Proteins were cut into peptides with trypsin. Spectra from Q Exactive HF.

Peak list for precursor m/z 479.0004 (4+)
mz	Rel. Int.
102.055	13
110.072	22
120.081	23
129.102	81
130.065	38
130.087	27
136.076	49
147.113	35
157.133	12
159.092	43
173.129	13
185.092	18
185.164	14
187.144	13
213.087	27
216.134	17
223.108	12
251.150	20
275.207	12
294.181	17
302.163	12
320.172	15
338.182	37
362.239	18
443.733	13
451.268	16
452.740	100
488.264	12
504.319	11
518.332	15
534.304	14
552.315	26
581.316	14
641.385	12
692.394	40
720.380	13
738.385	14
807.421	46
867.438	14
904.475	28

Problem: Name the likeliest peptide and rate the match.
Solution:
1. SIHITWEAAPDSSGVSKK | 99%

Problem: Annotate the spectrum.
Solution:
y1	147.113
y2	275.207
y3	362.239
y5	518.332
y7	692.394
y8	807.421
y9	904.475
y9^2	452.740
y9^3	302.163
y10^2	488.264
b3	338.182
b4	451.268
b5	552.315
b7	867.438
y1-H2O	129.102
y1-NH3	130.087
y6-H2O^2	294.181
y9-H2O^2	443.733
b3-H2O	320.172
b5-H2O	534.304
b6-H2O	720.380
a2	173.129
int. PD-CO	185.092
int. PD	213.087
int. SK	216.134
int. IH	251.150
imm. E	102.055
imm. H	110.072
imm. W	159.092

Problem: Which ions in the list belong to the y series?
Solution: y1, y2, y3, y5, y7, y8, y9 and y10.

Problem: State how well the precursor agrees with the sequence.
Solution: The computed m/z is 478.9995; the error is therefore +1.8 ppm.

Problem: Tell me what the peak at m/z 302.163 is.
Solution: m/z 302.163 is due to y9^3, that is, the last 9 residues (PDSSGVSKK), charge 3+.

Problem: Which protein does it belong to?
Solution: Fibronectin type III domain protein (HCBAA847_1907, A0AAI8MNT0), residues 245 to 262.